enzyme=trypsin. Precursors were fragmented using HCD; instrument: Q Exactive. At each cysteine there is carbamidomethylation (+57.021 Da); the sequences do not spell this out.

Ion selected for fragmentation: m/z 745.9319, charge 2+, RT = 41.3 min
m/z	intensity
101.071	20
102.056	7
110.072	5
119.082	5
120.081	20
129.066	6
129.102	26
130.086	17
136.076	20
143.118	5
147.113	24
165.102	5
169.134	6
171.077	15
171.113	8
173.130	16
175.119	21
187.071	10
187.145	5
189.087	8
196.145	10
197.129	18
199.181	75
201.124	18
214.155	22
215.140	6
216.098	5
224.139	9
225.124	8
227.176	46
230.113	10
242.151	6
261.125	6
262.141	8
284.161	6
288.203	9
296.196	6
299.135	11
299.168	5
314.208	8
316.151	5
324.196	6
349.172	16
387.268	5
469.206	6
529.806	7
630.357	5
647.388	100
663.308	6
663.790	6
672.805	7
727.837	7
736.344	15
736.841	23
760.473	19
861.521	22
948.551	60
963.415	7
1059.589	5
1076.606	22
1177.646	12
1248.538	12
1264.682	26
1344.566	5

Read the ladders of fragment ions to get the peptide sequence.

Precursor (2+) at m/z 745.9319: neutral mass 1489.849 Da.

Series: y; read from: C-terminus; start: water plus a proton (19.018):
y1 175.119: +156.101 = R
y2 288.203: +113.084 = L/I
y3 387.268: +99.065 = V
y5 647.388: +260.120 = a gap that could be L/I + M(+15.99), or P + Y
y6 760.473: +113.085 = L/I
y7 861.521: +101.048 = T
y8 948.551: +87.030 = S
y9 1076.606: +128.055 = Q
y11 1264.682: +188.076 = a gap that could be G + M, or S + T
The gap from the last y ion to the whole peptide (MH+) is 226.17, which corresponds to a gap consistent with L/I + L/I

b ions read from the N-terminal end; the starting point is a proton (1.007):
b2 227.176: +226.169 = a gap consistent with L/I + L/I
b3 314.208: +87.032 = S

Joining the ladders at b 314.208 and y 1076.606: 101.05 = T

Combined: [gap 226.169]STQSTL[gap 260.120]VLR. These steps give only the mass of each gap. Each L may be isoleucine.

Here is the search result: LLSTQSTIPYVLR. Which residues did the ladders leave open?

Gap 226.169 -> LL (226.168)
Gap 260.120 -> PY (260.116)
Its calculated mass is 1489.850 Da, and the precursor gives 1489.849.

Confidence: near certain, 99%
Peak labels: y5 = 647.388; a2 = 199.181; y8 = 948.551; b2 = 227.176; y11 = 1264.682; y7 = 861.521; y9 = 1076.606; y1 = 175.119; imm Q = 101.071; imm Y = 136.076; y6 = 760.473; TI-H2O internal = 197.129; LS internal = 201.124; LS-CO internal = 173.130; ST-H2O internal = 171.077; TQ internal = 230.113; y2 = 288.203; ST internal = 189.087; b3 = 314.208; y9-H2O++ = 529.806; b3-H2O = 296.196; TI internal = 215.140; PY internal = 261.125; y9-NH3 = 1059.589; TI-CO internal = 187.145; QS internal = 216.098; y3 = 387.268